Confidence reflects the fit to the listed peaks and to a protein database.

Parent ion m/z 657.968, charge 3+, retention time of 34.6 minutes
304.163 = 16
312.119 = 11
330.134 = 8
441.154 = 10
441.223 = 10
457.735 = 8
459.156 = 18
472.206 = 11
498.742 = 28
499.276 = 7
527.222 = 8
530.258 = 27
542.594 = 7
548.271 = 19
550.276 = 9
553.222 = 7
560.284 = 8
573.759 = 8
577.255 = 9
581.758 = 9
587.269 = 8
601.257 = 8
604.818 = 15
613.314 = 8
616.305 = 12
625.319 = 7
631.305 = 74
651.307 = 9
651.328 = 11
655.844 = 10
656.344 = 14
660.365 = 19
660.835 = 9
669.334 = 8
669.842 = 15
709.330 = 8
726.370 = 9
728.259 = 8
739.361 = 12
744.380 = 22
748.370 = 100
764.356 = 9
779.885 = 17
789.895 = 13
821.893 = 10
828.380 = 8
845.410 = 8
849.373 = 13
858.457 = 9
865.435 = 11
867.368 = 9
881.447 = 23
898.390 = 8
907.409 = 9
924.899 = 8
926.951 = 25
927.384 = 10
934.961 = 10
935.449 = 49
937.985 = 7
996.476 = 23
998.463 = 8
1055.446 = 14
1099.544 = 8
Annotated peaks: y2 (304.163); y4 (530.258); y5 (631.305); y6 (744.380); y7 (881.447); y7^2 (441.223); y8 (996.476); y8^2 (498.742); y9^2 (548.271); y10^2 (604.818); y11^2 (669.334); y13^2 (748.370); y14^2 (821.893); b3 (330.134); y6-18 (726.370); y11-17^2 (660.835); y13-18^2 (739.361); y14-64^2 (789.895); b3-18 (312.119); b4-18 (459.156)
First choice: EAEM(ox)GTELVDHLTPEER
Est. probability: 0.99
Mods: oxidation on M4
Elemental formula: C81H130N22O33S
Monoisotopic mass: 1970.8891 Da
Order not shown by the fragments: E1-E3, G5-T6, P14-E15, E16-R17

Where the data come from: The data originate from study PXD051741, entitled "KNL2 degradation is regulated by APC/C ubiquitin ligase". Derived from Arabidopsis thaliana. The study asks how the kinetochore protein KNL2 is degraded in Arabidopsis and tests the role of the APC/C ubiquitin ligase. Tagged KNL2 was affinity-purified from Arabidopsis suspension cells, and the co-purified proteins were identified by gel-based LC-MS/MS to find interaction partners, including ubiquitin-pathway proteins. The protease here was trypsin. Mass spectrometer: maXis.